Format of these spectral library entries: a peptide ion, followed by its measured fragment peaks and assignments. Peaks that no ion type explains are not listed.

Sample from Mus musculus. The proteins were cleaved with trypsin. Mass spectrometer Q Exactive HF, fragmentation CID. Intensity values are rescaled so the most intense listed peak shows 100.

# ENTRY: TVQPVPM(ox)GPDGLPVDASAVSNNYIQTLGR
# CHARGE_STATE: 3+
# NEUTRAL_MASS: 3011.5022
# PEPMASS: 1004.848
[525.303,100] [b5]
[1165.596,45] [y10]
[964.521,44] [y8]
[446.273,43] [y4]
[574.331,40] [y5]
[1804.919,37] [y17]
[1208.596,35] [b12]
[1078.562,33] [y9]
[687.419,31] [y6]
[1730.849,23] [b18-H2O]
[1264.670,21] [y11]
[850.483,20] [y7]
[325.187,19] [VQP internal]
[1244.628,18] [y24²⁺]
[769.392,18] [b7]
[2667.326,17] [y26-NH3]
[329.180,16] [b3]
[1061.535,13] [y9-NH3]
[1659.798,13] [b17-H2O]
[1677.812,11] [b17]
[541.265,11] [PVDASA internal]
[2470.215,11] [y24-H2O]
[1335.691,10] [y12]
[2684.358,9] [y26]
[895.453,8] [y26³⁺]
[232.140,7] [y2]
[1095.508,7] [b11]
[632.838,7] [y11²⁺]
//
Probability correct: 0.99

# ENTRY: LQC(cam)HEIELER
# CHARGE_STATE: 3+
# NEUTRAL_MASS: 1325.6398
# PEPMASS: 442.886
[1195.542,100] [y9-H2O]
[788.416,64] [y6]
[925.469,53] [y7]
[659.377,46] [y5]
[546.290,34] [y4]
[417.244,16] [y3]
[543.256,12] [y8²⁺]
[1068.477,11] [y8-NH3]
[770.397,7] [y6-H2O]
[539.242,7] [b4]
[668.285,7] [b5]
[503.251,5] [b8-H2O²⁺]
[270.103,4] [C(cam)H-CO internal]
[298.096,4] [C(cam)H internal]
[651.265,3] [b5-NH3]
//
Probability correct: 0.99